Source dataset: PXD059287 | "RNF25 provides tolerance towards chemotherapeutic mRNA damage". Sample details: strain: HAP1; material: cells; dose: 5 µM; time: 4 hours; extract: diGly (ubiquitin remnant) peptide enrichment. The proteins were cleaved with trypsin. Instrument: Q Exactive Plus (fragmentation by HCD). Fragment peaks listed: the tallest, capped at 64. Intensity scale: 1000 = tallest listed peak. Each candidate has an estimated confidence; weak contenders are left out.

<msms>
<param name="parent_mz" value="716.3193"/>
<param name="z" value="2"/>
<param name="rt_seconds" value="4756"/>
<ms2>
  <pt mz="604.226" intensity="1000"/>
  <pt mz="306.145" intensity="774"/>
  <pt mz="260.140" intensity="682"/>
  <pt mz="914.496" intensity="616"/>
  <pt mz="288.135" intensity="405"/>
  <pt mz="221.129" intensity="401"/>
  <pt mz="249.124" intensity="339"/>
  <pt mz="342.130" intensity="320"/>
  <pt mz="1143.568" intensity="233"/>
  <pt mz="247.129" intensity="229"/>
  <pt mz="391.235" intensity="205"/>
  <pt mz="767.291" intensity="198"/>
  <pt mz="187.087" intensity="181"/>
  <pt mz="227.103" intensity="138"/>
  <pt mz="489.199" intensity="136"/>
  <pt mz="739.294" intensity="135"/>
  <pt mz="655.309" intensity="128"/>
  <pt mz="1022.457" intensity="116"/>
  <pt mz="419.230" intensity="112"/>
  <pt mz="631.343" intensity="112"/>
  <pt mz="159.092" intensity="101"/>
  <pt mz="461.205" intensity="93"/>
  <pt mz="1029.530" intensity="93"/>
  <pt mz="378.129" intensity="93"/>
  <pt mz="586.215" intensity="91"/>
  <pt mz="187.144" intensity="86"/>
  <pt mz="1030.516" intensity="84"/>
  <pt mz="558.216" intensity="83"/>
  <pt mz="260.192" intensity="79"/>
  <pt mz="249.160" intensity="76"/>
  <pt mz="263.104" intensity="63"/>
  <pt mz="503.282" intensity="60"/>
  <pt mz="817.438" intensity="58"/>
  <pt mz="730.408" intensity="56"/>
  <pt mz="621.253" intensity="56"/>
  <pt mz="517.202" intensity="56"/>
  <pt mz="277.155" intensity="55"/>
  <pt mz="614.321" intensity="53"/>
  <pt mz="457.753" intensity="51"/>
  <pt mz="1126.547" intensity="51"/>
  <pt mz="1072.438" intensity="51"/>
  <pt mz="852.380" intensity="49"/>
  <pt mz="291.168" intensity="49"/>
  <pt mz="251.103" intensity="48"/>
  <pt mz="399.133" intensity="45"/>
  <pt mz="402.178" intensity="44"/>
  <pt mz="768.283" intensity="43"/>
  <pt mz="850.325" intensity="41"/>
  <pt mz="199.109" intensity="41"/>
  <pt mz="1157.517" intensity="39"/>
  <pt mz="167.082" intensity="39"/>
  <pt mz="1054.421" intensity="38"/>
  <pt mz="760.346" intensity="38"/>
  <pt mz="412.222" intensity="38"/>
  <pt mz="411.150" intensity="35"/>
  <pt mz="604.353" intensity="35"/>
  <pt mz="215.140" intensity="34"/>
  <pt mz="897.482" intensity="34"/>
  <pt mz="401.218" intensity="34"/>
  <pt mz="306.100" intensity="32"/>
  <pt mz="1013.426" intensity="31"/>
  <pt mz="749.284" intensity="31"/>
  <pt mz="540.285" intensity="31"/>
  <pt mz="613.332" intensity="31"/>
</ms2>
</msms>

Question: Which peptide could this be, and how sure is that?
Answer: {"TFGIPEDFDYID": "99%"}

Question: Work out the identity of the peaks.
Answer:
m/z 604.226: PEDFD internal
m/z 306.145: b3
m/z 288.135: b3-H2O
m/z 221.129: a2
m/z 249.124: b2
m/z 342.130: PED internal
m/z 247.129: y2
m/z 391.235: a4
m/z 767.291: PEDFDY internal
m/z 489.199: PEDF internal
m/z 1022.457: b9
m/z 419.230: b4
m/z 378.129: DFD internal
m/z 760.346: b7
m/z 401.218: b4-H2O